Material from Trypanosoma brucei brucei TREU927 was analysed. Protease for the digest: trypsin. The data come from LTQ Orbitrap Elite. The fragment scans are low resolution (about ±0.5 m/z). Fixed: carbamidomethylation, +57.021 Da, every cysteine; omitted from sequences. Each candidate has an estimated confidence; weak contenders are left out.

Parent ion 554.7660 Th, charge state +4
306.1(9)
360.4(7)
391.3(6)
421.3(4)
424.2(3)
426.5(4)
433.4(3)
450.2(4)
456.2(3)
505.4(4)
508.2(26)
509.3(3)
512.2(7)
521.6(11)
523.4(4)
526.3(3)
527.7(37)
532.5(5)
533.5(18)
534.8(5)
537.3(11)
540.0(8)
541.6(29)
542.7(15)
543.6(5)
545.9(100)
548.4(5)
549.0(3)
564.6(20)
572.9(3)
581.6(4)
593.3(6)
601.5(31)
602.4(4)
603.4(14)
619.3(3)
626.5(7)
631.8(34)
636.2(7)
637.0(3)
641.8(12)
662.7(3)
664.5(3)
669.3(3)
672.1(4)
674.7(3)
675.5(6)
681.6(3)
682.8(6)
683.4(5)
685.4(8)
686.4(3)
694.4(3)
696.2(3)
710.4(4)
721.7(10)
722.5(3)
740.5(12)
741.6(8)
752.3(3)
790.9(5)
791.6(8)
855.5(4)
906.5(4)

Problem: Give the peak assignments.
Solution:
527.7  b9^2 or b13^3
601.5  b10^2
508.2  y4
740.5  b12^2
306.1  y2
636.2  y5
421.3  y3
509.3  y4+i

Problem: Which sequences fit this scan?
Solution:
  FKDPVRDPVFYDTQSDMR, probability 99%

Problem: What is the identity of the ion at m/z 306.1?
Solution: The identity of the m/z 306.1 peak is y2: the last 2 residues (MR), charge 1+.

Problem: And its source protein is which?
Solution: Uncharacterized protein (Tb05.45E22.350, Q57Z41), residues 427 to 444.